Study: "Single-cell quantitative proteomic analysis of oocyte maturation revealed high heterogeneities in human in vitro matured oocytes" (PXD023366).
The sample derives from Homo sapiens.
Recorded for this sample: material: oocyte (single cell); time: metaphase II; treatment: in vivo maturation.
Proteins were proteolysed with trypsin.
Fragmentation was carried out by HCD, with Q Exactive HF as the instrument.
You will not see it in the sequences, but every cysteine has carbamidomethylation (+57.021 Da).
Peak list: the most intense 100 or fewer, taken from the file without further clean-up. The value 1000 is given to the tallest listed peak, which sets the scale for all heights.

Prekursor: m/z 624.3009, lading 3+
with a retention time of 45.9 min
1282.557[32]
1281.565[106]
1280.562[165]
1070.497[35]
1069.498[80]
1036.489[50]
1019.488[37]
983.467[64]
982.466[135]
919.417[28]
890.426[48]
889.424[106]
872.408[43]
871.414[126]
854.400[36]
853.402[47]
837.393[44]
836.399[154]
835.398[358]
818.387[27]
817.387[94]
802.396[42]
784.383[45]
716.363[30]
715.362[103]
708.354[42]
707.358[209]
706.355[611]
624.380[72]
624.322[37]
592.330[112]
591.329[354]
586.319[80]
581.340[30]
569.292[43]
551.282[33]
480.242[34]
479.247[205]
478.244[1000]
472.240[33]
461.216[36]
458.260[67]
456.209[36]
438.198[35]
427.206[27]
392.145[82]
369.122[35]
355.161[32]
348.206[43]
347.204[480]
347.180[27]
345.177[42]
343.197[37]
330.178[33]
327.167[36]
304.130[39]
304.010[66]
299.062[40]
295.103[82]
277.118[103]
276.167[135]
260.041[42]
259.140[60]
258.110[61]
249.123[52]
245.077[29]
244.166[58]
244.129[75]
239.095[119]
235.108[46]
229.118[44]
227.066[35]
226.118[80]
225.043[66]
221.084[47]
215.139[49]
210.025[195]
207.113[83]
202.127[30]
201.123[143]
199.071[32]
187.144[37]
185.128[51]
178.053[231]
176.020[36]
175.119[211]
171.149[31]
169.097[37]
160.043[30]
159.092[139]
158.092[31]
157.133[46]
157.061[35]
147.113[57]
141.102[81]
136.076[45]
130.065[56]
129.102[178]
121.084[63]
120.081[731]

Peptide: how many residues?
16 residues in total.

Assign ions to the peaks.
175.119 = y_1 +R | 276.167 = y_2 +T | 347.204 = y_3 +A | 478.244 = y_4 +M | 591.329 = y_5 +I | 706.355 = y_6 +D | 835.398 = y_7 +E | 982.466 = y_8 +F | 1069.498 = y_9 +S | 244.129 = b_2 +DK | 345.177 = b_3 +T | 458.260 = b_4 +L | 586.319 = b_5 +Q | 715.362 = b_6 +E | 802.396 = b_7 +S | 889.424 = b_8 +S | 1036.489 = b_9 +F | 1280.562 = b_11 +ED | 158.092 = y_1-NH3 | 259.140 = y_2-NH3 | 330.178 = y_3-NH3 | 461.216 = y_4-NH3 | 817.387 = y_7-H2O | 226.118 = b_2-H2O | 327.167 = b_3-H2O | 569.292 = b_5-NH3 | 784.383 = b_7-H2O | 871.414 = b_8-H2O | 187.144 = internal TL-CO | 201.123 = internal DI-CO | 207.113 = internal SF-CO | 215.139 = internal TL | 227.066 = internal ED-H2O | 229.118 = internal DI | 235.108 = internal SF | 245.077 = internal ED | 249.123 = internal FE-CO | 258.110 = internal QE | 277.118 = internal FE | 304.130 = internal MAT | 343.197 = internal TLQ | 392.145 = internal FED | 472.240 = internal TLQE | 120.081 = Imm-F | 121.084 = Imm-F isotope | 202.127 = internal DI-CO isotope | 348.206 = y_3 isotope | 479.247 = y_4 isotope | 592.330 = y_5 isotope | 707.358 = y_6 isotope | 716.363 = b_6 isotope | 818.387 = y_7-H2O isotope | 836.399 = y_7 isotope | 890.426 = b_8 isotope | 983.467 = y_8 isotope | 1070.497 = y_9 isotope | 1281.565 = b_11 isotope

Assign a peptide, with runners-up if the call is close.
DKTLQESSFEDIMATR
How sure: firm

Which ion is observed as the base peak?
It is y_4 at m/z 478.244: the last 4 residues (MATR), charge 1+.